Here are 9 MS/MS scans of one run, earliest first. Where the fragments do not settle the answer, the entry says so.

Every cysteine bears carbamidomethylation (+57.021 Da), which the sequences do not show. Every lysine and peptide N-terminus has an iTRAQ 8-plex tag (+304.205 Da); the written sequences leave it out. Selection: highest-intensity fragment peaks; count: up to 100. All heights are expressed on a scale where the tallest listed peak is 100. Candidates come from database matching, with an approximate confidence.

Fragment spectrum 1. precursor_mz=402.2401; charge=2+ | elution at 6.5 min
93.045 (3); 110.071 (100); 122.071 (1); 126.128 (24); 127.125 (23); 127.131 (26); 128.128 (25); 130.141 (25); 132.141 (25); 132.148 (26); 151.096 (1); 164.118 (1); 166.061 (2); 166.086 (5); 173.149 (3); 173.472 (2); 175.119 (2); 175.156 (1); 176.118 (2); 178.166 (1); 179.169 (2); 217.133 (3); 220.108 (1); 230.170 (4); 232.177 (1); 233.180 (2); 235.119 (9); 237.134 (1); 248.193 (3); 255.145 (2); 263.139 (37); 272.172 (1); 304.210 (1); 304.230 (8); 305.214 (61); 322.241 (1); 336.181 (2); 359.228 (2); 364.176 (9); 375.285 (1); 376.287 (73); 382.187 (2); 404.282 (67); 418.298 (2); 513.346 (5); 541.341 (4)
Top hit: unassigned

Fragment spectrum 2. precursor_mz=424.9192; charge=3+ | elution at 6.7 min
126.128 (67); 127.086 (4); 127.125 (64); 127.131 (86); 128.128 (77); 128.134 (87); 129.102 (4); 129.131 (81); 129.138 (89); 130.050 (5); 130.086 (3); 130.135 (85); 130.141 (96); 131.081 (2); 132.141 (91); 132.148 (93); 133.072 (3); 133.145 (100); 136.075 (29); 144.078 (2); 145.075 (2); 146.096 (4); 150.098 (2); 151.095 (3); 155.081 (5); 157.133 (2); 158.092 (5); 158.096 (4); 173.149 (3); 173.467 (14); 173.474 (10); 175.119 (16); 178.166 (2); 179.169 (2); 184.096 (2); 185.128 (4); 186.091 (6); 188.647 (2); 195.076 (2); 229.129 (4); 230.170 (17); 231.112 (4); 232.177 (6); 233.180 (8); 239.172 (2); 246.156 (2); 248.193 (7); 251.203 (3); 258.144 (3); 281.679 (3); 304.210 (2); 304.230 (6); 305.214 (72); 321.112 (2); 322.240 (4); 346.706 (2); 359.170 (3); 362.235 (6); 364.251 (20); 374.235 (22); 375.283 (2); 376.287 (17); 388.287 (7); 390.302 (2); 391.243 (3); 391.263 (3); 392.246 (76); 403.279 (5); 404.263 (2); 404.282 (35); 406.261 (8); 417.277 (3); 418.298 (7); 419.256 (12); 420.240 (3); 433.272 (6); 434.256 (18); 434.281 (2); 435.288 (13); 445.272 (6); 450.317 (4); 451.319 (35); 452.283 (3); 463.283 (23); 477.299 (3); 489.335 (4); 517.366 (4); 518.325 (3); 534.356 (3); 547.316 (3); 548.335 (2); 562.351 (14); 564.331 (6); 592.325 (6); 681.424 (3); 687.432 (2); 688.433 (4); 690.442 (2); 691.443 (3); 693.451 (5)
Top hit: no confident match

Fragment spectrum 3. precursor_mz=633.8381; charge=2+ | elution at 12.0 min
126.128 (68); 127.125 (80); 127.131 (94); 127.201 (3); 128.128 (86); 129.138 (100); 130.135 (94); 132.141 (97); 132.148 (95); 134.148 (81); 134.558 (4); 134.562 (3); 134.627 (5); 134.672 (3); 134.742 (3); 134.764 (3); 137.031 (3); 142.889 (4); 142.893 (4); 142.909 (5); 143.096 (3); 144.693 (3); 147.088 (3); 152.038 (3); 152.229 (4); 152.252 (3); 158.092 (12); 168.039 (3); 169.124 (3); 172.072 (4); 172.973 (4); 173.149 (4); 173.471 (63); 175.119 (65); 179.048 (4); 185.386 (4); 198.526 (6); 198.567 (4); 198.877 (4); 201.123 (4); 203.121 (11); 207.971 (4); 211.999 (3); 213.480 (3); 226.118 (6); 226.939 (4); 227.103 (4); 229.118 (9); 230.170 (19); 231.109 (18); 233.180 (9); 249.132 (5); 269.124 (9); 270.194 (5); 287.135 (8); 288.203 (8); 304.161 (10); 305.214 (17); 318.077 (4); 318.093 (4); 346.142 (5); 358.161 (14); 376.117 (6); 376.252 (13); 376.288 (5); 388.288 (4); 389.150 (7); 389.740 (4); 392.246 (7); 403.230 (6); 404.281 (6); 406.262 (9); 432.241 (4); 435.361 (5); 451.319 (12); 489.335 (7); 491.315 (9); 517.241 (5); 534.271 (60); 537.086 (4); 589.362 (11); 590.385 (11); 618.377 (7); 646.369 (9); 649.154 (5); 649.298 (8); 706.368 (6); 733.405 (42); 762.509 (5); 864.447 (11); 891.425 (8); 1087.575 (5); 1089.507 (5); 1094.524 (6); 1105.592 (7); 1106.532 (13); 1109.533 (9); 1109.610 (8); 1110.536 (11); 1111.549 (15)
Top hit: AIEDMVER (95%)
Theoretical neutral mass: 1265.6592 Da
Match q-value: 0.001
Source protein: Zinc-regulated GTPase metalloprotein activator 1 (ZNG1, P53729)
Explained peaks: 158.092 = y1-NH3, 175.119 = y1, 287.135 = y2-NH3, 304.161 = y2, 305.214 = whole tag, 376.252 = b1, 403.230 = y3, 489.335 = b2, 517.241 = y4-NH3, 534.271 = y4, 590.385 = a3, 618.377 = b3, 649.298 = y5, 733.405 = b4, 864.447 = b5, 891.425 = y7

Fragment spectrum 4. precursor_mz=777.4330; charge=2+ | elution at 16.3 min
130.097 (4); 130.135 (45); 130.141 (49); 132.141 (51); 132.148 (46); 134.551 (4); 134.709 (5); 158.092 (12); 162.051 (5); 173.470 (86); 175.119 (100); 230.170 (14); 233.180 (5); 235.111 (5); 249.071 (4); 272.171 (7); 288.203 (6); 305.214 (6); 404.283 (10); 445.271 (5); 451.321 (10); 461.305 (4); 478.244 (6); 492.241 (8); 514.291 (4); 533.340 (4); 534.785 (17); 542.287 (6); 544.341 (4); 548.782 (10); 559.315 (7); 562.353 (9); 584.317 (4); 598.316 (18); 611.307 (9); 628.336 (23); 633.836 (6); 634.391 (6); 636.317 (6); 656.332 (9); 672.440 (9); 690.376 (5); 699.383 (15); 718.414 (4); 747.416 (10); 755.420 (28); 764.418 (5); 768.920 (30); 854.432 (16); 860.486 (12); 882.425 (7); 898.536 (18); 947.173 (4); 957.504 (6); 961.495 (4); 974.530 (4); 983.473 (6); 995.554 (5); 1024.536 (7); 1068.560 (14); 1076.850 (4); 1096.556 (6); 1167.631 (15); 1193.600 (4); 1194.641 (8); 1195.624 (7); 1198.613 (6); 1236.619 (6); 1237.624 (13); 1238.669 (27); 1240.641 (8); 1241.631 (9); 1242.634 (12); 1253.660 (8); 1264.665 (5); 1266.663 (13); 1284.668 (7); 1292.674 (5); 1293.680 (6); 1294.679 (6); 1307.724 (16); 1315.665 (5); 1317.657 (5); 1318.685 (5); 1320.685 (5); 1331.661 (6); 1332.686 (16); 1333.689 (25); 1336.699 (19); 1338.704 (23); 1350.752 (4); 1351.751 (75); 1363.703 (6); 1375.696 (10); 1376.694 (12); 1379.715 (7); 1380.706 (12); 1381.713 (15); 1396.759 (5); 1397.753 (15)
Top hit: none found

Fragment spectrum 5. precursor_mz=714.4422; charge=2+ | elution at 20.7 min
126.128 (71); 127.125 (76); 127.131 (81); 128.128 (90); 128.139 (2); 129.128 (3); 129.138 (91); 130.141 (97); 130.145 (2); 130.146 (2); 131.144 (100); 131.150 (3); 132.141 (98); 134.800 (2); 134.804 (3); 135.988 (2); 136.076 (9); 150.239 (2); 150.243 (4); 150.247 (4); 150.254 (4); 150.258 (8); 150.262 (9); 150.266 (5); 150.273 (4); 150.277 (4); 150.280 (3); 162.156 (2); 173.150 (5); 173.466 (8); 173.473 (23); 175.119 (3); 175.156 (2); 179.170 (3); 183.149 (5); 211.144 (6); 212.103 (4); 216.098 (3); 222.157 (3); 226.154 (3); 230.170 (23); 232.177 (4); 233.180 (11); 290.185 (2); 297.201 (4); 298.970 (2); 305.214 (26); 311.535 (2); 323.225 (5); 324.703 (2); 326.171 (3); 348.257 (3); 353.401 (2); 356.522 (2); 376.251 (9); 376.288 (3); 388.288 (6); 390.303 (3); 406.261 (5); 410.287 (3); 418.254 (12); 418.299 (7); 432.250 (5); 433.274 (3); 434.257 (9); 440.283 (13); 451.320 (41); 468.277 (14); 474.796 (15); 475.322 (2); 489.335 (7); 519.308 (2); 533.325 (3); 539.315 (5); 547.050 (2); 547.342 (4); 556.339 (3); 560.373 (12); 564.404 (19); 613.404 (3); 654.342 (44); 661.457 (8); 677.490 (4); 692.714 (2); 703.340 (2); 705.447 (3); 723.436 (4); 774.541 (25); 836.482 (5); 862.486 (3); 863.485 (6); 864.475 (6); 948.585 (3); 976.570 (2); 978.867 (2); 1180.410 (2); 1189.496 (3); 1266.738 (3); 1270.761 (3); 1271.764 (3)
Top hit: YADPLLK (90%)
Theoretical neutral mass: 1426.8645 Da
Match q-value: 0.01
Explained peaks: 136.076 = Imm-Y, 305.214 = whole tag, 440.283 = a1, 451.320 = y1, 468.277 = b1, 539.315 = b2, 564.404 = y2, 654.342 = b3, 677.490 = y3, 774.541 = y4, 836.482 = a5, 864.475 = b5

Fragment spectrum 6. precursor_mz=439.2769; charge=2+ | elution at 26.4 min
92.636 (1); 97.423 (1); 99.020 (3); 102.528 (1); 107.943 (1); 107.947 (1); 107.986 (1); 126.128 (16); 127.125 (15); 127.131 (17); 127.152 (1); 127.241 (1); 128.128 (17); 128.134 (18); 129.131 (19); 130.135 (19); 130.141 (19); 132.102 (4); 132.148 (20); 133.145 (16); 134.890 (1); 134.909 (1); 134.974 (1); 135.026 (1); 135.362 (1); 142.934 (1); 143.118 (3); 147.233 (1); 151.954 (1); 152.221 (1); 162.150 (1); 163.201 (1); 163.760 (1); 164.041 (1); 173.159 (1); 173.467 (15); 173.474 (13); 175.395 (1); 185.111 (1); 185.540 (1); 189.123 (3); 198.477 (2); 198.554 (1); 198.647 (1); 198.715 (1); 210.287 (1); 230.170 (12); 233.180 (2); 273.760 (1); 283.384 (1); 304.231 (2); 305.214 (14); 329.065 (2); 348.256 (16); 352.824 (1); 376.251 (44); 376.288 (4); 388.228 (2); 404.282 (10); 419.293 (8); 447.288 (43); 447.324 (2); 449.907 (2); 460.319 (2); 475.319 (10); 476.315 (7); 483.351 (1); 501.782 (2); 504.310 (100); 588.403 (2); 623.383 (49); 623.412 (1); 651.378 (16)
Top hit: no peptide assigned

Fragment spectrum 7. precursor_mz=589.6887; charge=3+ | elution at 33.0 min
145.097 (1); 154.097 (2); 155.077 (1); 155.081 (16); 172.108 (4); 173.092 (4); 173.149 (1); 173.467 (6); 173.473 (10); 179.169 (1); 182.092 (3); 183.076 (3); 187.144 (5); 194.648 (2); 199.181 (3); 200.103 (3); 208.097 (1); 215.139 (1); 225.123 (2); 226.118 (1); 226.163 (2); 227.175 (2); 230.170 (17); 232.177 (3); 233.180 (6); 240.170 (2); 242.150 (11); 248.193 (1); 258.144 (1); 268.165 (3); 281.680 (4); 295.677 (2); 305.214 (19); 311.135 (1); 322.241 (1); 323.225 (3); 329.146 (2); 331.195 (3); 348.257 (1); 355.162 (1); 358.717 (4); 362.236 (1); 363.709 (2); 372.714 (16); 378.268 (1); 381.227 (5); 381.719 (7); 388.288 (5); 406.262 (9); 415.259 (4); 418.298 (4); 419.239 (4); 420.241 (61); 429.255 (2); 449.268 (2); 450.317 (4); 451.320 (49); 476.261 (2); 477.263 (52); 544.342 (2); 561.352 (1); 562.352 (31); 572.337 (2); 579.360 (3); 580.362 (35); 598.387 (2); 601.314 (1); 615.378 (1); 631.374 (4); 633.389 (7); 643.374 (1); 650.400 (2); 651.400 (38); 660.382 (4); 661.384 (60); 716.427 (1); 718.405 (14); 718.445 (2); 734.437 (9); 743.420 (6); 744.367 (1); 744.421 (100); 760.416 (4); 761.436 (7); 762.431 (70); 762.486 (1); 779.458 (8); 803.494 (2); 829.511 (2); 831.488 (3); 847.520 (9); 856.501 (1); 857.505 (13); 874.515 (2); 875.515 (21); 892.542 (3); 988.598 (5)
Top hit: unknown

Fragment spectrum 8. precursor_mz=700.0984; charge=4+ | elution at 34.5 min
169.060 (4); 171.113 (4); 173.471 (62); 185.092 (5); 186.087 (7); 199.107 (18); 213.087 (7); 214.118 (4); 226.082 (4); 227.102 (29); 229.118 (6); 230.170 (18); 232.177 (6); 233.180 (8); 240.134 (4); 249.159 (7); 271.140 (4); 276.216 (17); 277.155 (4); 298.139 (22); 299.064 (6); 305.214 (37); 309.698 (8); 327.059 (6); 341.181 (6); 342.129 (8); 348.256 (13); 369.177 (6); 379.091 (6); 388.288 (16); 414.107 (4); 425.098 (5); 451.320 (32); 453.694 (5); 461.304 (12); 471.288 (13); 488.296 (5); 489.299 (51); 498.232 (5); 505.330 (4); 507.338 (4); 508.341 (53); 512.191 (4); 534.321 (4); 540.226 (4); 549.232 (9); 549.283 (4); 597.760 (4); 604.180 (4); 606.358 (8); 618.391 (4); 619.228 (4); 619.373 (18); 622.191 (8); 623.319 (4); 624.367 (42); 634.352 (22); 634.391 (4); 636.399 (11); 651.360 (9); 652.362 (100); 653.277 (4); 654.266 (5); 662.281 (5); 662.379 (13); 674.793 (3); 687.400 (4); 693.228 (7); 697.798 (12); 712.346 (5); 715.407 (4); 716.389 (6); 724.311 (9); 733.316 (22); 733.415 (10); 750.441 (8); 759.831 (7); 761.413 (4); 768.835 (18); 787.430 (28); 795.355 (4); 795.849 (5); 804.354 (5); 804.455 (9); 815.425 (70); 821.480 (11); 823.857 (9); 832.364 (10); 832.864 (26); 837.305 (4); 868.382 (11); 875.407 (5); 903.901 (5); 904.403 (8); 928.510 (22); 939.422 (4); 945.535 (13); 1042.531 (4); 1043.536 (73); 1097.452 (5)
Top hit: not identified

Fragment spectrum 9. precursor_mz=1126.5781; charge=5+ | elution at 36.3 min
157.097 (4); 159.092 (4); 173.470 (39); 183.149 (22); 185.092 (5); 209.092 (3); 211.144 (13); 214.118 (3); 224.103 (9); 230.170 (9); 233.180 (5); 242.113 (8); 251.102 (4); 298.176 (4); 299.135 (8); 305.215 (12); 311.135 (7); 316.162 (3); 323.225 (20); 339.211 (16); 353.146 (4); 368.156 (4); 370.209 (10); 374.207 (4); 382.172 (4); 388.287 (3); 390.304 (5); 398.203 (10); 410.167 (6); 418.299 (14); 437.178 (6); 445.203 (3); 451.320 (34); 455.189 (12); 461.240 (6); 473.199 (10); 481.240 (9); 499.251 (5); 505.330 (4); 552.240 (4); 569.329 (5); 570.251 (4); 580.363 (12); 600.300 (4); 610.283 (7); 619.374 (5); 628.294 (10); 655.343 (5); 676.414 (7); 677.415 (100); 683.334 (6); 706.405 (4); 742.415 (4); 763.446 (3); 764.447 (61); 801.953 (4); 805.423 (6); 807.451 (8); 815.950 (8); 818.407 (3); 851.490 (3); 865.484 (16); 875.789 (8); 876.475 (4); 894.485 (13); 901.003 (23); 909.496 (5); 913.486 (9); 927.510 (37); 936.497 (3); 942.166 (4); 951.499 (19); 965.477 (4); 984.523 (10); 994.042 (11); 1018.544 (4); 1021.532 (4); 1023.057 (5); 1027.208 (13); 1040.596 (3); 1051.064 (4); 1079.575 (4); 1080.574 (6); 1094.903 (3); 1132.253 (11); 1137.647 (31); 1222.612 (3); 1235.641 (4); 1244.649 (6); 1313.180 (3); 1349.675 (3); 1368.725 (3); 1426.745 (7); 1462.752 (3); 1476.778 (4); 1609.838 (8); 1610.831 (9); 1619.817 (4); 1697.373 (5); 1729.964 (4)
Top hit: unknown

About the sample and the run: The sample derives from Saccharomyces cerevisiae. The study presents a quality control platform for isobaric-tag (TMTpro) quantification built on a Triple Knock-Out yeast digest standard, in which knockout channels reveal ratio compression from ion interference. Labelled standard digests are acquired with different acquisition methods to compare interference and instrument performance. Yeast digests labelled with TMTpro following the SL-TMT protocol; analysed on Orbitrap Fusion/Fusion Lumos by real-time search SPS-MS3 or high-resolution MS2. The proteins had been digested by trypsin. Fragment ions were generated by HCD.